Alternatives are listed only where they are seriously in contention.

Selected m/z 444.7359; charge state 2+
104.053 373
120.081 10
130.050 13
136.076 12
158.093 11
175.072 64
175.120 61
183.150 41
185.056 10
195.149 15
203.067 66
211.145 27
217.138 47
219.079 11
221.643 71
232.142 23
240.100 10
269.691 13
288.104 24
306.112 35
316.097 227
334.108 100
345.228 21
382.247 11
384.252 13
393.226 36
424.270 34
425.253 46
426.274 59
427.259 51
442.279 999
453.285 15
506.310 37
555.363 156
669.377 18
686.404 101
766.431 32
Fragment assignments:
ion	m/z
y1+	175.120
y2+	232.142
y3+	345.228
y4+	442.279
y4++	221.643
y5+	555.363
y6+	686.404
b2+	203.067
b3+	334.108
y1-NH3+	158.093
y4-H2O+	424.270
y4-NH3+	425.253
y6-NH3+	669.377
b2-H2O+	185.056
b3-H2O+	316.097
a2+	175.072
a3+	306.112
int(IP-CO)	183.150
int(IP)	211.145
int(SM)	219.079
M immonium	104.053
Possible peptides: {"DSMIPIGR": 0.99}
Explained intensity: 86%; Specificity: one end was not made by the enzyme; Order taken from the database: D1-S2

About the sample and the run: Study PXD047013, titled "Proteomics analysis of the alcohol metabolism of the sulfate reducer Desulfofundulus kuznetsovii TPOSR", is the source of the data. The sample was sourced from Desulfofundulus sp. TPOSR. Experimental condition: strain: TPOSR (DSM 110707); genome: GCF_011393055.1; material: cells; treatment: lactate (20 mM) as electron donor; time: mid-exponential phase. The peptides result from digestion with trypsin. Recorded with HCD fragmentation (instrument: Orbitrap Exploris 480).